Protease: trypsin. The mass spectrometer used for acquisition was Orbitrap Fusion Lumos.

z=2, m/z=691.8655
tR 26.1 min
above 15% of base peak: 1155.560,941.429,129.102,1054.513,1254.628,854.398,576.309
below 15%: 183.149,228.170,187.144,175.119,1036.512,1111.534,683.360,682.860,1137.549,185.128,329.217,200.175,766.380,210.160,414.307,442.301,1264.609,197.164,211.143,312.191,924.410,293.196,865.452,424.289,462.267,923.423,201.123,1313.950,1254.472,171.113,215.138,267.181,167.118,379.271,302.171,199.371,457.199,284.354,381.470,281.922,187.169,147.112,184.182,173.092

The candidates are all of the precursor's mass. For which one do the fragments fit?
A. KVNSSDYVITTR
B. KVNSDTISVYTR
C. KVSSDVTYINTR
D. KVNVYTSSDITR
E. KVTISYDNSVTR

Candidate E: KVTISYDNSVTR. Number of matched b and y ions: 4 for A, 4 for B, 4 for C, 4 for D and 11 for E.

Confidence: near certain, 99%
Peak labels: y1 175.119, y4 462.267, y5 576.309, y7 854.398, y8 941.429, y9 1054.513, y10 1155.560, y11 1254.628, b2 228.170, b3 329.217, b4 442.301, y8-H2O 923.423, y8-NH3 924.410, y9-H2O 1036.512, y10-H2O 1137.549, b2-H2O 210.160, b2-NH3 211.143, b3-NH3 312.191, b4-H2O 424.289, a2 200.175, a4 414.307, precursor-H2O^2+ 682.860, internal TI-CO 187.144, internal VT 201.123, internal TI 215.138, internal TIS 302.171, precursor-H2O^2+ 13C 683.360